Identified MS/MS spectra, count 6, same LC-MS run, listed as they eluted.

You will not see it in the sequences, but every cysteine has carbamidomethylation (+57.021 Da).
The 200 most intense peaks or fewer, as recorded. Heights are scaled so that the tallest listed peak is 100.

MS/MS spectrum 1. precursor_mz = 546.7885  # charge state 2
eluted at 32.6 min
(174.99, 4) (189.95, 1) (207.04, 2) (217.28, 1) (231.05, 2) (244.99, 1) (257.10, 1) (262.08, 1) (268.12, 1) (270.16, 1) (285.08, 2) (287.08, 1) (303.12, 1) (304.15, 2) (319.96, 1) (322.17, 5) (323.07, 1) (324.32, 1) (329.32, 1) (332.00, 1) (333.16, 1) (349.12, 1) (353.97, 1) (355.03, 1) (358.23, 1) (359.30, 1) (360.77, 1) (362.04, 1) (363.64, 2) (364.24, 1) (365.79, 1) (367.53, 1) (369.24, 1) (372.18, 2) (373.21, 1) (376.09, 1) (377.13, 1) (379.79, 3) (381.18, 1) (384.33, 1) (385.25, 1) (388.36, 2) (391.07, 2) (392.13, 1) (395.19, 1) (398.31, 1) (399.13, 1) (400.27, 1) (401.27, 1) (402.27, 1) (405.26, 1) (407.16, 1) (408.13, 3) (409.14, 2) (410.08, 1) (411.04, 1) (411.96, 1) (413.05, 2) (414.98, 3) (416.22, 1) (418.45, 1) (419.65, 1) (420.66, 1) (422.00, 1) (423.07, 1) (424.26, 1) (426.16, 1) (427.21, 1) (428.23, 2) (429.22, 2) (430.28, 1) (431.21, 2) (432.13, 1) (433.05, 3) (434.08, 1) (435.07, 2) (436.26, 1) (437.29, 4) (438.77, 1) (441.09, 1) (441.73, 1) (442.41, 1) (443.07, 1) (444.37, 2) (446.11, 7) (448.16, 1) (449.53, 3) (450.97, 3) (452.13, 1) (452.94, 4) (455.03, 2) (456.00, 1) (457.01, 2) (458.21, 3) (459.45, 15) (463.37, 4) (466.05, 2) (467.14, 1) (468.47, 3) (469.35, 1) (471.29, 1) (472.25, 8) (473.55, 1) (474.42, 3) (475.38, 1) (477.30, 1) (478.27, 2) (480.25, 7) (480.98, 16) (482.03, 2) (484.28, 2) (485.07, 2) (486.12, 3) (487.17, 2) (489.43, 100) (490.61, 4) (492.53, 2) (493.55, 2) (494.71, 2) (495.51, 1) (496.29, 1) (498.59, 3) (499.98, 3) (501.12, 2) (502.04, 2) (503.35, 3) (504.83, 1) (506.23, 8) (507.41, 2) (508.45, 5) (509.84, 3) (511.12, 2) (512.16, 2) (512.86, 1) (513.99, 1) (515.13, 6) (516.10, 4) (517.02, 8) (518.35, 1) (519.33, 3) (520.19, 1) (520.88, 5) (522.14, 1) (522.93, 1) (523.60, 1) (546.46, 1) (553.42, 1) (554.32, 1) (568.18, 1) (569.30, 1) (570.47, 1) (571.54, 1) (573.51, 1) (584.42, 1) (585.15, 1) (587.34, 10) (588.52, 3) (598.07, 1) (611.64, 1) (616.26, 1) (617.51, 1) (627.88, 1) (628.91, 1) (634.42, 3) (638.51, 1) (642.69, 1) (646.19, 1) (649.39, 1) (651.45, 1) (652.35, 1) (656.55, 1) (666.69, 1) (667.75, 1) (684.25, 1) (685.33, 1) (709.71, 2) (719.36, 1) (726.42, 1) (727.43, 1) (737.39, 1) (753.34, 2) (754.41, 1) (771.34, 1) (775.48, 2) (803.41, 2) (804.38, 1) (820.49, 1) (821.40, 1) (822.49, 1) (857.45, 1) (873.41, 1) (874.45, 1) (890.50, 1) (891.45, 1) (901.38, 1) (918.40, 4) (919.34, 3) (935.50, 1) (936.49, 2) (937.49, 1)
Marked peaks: y4 = 587.34; y7++ +SFR = 489.43; b4 = 506.23; b5 +K = 634.42; b7 +HF = 918.40; b6-H2O = 753.34; a4 = 478.27; y3 or b7++ = 459.45; b4 M+1 = 507.41; y4 M+1 = 588.52; b6-H2O M+1 = 754.41; b7 M+1 = 919.34
Plausible peptides: {"DSFRKHFR": "firm, 99%"}

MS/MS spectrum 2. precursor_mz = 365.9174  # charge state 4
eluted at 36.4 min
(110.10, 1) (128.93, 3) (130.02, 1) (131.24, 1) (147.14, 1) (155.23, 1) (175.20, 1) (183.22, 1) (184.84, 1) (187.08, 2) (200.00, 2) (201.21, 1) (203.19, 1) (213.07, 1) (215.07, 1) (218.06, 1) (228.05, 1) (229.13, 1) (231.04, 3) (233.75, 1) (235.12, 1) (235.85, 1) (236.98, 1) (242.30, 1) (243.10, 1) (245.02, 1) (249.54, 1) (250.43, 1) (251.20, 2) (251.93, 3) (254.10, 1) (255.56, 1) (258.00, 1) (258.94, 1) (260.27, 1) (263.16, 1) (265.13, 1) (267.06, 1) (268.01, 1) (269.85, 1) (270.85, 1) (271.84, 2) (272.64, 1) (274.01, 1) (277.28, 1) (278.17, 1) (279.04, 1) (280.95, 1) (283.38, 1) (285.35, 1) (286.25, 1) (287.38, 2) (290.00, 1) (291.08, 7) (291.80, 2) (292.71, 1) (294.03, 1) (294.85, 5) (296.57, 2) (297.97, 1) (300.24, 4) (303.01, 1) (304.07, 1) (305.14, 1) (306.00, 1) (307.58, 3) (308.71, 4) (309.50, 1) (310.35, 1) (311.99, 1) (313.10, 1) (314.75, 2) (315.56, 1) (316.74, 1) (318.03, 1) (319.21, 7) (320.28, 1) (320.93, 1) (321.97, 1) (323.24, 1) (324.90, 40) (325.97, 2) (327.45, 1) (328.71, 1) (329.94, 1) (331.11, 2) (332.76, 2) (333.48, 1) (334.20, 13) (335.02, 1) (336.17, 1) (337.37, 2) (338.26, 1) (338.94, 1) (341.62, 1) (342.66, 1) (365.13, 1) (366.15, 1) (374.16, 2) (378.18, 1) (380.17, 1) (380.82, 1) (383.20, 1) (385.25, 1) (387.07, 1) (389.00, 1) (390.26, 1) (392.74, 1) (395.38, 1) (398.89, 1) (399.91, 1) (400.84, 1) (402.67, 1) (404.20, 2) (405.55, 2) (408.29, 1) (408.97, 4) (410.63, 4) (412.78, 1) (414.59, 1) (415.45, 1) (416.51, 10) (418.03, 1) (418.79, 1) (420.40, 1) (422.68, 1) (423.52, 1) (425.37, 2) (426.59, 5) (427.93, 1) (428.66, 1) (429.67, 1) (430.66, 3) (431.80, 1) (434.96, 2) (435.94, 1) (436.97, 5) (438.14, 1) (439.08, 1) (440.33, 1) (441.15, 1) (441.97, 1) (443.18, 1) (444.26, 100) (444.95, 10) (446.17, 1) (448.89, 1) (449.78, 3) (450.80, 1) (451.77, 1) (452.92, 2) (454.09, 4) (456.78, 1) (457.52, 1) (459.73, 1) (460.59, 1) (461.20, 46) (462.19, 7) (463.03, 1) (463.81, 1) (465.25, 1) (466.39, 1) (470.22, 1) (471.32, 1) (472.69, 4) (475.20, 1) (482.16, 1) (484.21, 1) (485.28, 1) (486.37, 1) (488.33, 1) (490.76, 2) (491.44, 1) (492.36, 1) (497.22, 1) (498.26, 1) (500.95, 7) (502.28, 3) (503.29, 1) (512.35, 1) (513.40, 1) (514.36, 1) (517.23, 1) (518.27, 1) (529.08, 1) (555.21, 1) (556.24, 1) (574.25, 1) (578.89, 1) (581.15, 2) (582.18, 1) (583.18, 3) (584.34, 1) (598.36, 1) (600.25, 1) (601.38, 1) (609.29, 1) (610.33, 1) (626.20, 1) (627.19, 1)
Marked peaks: y4 = 461.20; b8++ = 444.26; b9++ +I = 500.95; b9+++ = 334.20; y4 M+1 = 462.19
Plausible peptides: {"DGRRCGNAISSHM": "firm, 99%"}

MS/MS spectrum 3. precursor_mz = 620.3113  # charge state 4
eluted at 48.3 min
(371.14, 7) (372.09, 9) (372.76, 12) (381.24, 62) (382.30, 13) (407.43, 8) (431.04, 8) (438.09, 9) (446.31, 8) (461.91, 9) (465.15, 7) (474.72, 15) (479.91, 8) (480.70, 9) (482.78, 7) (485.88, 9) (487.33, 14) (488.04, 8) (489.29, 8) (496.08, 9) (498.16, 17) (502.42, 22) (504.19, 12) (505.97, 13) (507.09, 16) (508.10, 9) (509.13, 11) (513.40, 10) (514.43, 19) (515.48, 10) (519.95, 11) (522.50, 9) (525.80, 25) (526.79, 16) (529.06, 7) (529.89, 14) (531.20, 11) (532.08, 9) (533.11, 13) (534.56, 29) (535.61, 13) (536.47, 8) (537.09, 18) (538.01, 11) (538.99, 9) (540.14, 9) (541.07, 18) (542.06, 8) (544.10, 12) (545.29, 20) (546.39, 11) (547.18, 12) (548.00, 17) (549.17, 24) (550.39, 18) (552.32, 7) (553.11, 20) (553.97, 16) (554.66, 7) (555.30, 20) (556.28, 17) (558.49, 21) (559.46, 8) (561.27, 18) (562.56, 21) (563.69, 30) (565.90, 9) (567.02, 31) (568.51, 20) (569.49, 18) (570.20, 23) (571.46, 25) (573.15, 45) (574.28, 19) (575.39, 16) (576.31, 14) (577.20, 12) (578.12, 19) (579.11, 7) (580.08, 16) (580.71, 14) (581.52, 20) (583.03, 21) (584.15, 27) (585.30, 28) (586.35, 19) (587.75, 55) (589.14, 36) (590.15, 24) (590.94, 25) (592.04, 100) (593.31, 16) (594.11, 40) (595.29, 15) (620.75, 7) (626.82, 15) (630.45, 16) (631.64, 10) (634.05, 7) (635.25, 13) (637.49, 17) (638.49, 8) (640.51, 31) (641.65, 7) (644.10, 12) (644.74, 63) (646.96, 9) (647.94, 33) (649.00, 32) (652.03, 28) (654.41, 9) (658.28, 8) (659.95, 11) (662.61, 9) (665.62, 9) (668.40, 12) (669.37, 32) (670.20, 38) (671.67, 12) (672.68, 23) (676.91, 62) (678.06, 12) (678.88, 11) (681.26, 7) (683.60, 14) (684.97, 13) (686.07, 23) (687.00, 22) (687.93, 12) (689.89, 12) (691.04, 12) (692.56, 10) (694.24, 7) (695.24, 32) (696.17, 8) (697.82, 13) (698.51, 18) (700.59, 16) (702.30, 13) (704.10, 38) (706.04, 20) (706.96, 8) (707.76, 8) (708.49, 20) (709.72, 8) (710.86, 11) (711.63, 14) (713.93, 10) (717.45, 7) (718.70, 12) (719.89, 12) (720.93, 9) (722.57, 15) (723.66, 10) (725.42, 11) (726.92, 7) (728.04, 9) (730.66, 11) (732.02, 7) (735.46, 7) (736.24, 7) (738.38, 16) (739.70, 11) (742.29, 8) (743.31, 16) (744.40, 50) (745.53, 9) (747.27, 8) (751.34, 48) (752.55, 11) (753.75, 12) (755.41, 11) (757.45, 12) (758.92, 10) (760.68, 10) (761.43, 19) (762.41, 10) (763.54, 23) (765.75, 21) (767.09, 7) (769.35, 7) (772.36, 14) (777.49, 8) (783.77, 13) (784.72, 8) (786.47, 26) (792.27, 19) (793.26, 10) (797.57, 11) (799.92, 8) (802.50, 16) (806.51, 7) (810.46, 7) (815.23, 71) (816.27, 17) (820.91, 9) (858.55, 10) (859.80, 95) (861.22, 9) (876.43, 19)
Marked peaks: y5 = 630.45; y6 +M = 761.43; y7 +D = 876.43; b5 = 635.25; b12++ = 704.10; b15++ +PVD = 859.80; y6 M+1 = 762.41
Plausible peptides: {"DRESFKGQMKAQPVDMRPKTE": "firm, 99%"}

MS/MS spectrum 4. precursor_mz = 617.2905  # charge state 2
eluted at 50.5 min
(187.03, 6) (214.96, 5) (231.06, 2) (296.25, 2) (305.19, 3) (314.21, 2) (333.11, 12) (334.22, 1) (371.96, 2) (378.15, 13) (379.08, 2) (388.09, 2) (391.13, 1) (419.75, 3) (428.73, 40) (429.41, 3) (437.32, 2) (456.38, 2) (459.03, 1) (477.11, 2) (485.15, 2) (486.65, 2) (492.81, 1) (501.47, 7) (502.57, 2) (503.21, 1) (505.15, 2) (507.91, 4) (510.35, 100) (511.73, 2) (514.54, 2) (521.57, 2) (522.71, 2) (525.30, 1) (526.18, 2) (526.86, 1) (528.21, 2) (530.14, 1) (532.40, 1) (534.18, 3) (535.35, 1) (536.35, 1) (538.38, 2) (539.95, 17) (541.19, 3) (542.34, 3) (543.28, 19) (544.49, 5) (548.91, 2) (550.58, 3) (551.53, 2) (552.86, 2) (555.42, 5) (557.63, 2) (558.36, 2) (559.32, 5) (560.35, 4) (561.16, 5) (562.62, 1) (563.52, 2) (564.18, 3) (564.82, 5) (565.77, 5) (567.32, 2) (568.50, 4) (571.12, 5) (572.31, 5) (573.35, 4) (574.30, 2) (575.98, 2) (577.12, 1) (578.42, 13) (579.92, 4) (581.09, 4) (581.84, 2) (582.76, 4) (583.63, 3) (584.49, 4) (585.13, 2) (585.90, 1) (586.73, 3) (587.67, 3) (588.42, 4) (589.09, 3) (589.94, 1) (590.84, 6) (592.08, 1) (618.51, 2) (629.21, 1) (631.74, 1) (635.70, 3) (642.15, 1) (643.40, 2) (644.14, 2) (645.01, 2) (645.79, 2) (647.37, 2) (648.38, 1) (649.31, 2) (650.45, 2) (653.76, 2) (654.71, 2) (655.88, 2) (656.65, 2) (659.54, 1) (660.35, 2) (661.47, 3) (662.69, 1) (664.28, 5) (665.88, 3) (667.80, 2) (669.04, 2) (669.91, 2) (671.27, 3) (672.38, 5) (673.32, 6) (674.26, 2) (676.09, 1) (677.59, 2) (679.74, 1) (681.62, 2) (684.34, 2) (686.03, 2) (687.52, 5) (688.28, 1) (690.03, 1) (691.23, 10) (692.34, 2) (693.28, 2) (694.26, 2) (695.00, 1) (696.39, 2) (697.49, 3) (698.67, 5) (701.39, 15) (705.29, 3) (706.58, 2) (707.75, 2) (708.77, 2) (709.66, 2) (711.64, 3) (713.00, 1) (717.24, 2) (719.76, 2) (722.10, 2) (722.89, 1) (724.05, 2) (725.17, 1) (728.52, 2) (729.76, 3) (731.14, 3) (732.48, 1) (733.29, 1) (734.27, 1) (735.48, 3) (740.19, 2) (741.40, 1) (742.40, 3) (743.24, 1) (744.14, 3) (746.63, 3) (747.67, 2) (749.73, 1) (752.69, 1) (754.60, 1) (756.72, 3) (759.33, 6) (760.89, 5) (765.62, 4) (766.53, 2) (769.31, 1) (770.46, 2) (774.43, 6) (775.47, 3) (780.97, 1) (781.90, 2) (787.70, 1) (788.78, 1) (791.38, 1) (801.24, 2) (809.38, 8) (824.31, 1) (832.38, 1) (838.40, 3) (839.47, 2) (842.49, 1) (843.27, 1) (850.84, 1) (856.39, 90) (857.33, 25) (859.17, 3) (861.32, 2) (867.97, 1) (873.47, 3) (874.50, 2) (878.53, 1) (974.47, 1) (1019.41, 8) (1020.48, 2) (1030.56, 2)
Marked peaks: y6 = 543.28; y7 +E = 672.38; y8 +S = 759.33; y9 +P = 856.39; y9++ = 428.73; y10 +Y = 1019.41; y10++ = 510.35; b3 +DVY = 378.15; b6 +PSE = 691.23; y9-H2O = 838.40; b6-H2O = 673.32; a5 = 534.18; b3 M+1 = 379.08; b6-H2O M+1 = 674.26; b6 M+1 = 692.34; y9-H2O M+1 = 839.47; y9 M+1 = 857.33; y10 M+1 = 1020.48
Plausible peptides: {"DVYPSEPAGNGK": "firm, 99%"}

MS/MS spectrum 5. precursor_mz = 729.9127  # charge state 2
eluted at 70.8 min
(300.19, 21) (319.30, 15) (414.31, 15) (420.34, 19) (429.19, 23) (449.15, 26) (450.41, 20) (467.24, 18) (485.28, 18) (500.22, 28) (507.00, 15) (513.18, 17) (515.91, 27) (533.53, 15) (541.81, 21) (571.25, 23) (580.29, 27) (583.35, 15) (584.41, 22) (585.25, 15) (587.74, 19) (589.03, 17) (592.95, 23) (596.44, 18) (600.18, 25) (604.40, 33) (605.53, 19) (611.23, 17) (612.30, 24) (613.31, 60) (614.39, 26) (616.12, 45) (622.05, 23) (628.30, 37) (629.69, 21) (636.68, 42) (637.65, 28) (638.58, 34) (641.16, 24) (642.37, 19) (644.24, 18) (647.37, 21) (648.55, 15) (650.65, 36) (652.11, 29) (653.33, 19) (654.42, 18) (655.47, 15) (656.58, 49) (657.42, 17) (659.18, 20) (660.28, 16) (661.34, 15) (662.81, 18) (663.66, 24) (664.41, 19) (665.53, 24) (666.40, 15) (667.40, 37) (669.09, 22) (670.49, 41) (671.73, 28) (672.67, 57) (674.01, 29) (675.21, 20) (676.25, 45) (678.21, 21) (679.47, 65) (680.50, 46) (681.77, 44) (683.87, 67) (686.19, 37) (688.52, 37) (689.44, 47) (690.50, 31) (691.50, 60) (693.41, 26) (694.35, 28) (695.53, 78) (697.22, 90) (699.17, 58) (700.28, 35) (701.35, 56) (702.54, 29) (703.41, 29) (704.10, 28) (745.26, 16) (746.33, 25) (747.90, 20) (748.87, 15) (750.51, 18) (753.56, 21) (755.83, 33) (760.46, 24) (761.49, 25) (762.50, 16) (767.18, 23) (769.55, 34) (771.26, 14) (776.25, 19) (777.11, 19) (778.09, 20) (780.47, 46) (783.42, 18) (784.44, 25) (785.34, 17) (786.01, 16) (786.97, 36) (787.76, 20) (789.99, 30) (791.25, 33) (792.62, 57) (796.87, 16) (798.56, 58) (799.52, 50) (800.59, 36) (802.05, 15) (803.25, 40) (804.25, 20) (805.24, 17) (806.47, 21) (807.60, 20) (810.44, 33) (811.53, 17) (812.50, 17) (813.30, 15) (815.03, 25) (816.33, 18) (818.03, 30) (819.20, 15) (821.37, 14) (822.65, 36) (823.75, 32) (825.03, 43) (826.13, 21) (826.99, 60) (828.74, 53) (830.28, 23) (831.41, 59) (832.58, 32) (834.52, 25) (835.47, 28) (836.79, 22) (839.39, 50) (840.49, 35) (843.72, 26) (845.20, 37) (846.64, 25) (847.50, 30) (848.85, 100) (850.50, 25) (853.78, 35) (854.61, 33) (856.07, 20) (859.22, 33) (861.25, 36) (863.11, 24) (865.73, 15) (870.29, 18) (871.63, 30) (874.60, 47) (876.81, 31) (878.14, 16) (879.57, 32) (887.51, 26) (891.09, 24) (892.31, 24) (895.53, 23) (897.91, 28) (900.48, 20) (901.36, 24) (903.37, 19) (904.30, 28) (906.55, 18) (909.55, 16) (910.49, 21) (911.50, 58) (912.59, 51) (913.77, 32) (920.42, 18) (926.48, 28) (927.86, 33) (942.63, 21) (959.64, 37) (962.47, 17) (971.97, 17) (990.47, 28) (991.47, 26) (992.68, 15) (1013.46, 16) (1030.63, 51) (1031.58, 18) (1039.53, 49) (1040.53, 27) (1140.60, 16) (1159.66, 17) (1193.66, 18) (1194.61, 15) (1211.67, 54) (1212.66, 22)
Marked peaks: y3 +AKT = 319.30; y4 +T = 420.34; y6 +AL = 604.40; y8 +VK = 831.41; y9 +Q = 959.64; y10 +A = 1030.63; y11 +E = 1159.66; b3 +DLA = 300.19; b4 +E = 429.19; b5 +A = 500.22; b6 +Q = 628.30; b9 +VKA = 926.48; b10 +L = 1039.53; b11 +T = 1140.60; b12 +A = 1211.67; b6-NH3 = 611.23; b12-H2O = 1193.66; y8 M+1 = 832.58; y10 M+1 = 1031.58; b10 M+1 = 1040.53; b12 M+1 = 1212.66
Plausible peptides: {"DLAEAQVKALTAKT": "good, 90%"}

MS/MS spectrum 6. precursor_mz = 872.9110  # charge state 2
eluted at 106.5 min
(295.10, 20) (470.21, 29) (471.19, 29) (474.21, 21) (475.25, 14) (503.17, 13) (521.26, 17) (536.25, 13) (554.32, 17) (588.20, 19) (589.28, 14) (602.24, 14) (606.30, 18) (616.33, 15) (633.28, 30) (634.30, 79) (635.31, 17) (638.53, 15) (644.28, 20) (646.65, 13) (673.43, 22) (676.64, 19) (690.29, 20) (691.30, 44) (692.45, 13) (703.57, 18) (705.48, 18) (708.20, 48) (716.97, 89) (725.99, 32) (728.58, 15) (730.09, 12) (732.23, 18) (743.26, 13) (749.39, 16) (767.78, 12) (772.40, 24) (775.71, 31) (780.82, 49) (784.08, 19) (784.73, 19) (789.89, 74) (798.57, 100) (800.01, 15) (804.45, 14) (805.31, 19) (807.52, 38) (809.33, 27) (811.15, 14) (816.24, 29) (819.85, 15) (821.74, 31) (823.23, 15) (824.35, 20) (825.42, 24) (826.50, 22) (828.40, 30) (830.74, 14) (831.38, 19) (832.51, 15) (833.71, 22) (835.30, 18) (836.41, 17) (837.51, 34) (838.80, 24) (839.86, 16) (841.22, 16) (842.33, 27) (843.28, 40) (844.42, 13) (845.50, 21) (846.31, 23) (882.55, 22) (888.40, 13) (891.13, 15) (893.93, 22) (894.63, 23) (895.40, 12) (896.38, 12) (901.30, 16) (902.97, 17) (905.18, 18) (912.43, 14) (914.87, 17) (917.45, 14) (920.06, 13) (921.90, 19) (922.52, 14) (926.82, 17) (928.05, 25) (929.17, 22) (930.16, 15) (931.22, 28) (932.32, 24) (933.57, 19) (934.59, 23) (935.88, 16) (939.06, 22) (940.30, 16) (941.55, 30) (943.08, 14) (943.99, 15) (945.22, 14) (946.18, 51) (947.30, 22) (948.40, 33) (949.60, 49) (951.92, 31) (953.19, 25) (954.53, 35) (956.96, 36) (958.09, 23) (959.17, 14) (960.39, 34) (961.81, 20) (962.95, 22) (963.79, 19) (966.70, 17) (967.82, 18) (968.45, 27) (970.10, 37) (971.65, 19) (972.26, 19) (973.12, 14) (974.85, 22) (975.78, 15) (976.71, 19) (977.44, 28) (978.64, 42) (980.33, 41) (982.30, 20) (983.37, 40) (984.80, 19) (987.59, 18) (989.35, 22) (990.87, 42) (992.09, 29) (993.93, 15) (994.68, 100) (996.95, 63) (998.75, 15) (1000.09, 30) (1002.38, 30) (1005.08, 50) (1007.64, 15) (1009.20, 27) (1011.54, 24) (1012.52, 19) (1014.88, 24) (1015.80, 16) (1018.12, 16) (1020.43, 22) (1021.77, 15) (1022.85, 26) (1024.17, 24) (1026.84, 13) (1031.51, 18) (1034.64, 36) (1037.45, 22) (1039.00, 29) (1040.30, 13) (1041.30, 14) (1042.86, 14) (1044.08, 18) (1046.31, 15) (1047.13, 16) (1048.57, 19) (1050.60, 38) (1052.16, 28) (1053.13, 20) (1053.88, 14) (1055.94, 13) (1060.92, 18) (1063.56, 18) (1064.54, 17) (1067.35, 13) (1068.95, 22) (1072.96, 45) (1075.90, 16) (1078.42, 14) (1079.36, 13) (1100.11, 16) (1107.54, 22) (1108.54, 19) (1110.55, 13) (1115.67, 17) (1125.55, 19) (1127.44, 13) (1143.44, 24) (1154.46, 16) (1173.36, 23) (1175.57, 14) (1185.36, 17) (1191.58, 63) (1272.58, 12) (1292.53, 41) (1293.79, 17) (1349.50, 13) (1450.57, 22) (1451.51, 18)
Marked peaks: y2 +YL = 295.10; y5 +TGT = 554.32; y8 +KSL = 882.55; y11 +EFN = 1272.58; b5 = 602.24; b6 +F = 749.39; b9 +NKS = 1078.42; b10 +L = 1191.58; b11 +T = 1292.53; b12 +G = 1349.50; b13 +T = 1450.57; b13++ = 725.99; b14++ +Y = 807.52; b6-NH3 = 732.23; b13 M+1 = 1451.51
Plausible peptides: {"DGNWEFNKSLTGTYL": "firm, 98%"}

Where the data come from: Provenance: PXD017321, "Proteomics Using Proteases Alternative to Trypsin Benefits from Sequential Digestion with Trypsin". Sample from Schizosaccharomyces pombe OY26. Recorded for this sample: strain: oy26; material: whole cell lysate; extract: in-gel digest with AspN. For digestion, Asp-N was used. Spectra were acquired by CID fragmentation; the instrument was LTQ Orbitrap Elite. MS2 resolution: low (0.5 m/z tolerance).